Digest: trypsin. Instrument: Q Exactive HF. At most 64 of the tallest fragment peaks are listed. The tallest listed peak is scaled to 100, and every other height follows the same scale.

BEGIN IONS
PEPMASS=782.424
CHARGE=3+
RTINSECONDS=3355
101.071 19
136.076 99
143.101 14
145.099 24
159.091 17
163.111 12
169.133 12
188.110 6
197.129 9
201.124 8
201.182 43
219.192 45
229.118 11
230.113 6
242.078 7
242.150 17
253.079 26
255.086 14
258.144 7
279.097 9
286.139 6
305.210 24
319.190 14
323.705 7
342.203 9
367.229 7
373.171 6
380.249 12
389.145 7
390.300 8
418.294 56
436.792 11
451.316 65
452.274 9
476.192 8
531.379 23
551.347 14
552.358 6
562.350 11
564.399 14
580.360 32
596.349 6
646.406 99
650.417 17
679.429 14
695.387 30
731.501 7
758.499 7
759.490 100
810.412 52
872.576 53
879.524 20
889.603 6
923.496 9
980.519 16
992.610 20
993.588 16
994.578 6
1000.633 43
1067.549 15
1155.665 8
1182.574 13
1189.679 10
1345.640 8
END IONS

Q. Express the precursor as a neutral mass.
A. Computed: 2344.250 Da. Method: (m/z − 1.00728) × 3.

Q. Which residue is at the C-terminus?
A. Lysine, symbol K.

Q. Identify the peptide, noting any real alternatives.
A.
1. [iTRAQ8plex]-IIDLLQYDSGLDDEK[iTRAQ8plex], 99%

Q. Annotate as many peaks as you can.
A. y1 (451.32), y2 (580.36), y3 (695.39), y4 (810.41), y5 (923.50), y6 (980.52), y7 (1067.55), y8 (1182.57), y9 (1345.64), b1 (418.29), b2 (531.38), b3 (646.41), b4 (759.49), b5 (872.58), b6 (1000.63), y2-H2O (562.35), a1 (390.30), int. ID-CO (201.12), int. ID (229.12), int. LQ (242.15), int. SGL (258.14), int. YD (279.10), int. GLD (286.14), int. IDL (342.20), int. DSGL (373.17), imm. Q (101.07), imm. Y (136.08), intact tag (305.21)
Likely also present: [iTRAQ8plex]-FVVTQLYPVWQDLK[iTRAQ8plex], charge 3, m/z 782.12; its peaks: b2 (551.35), y2 (564.40), b3 (650.42), y3 (679.43), b5 (879.52), b6 (992.61), b7 (1155.67), y7 (1189.68)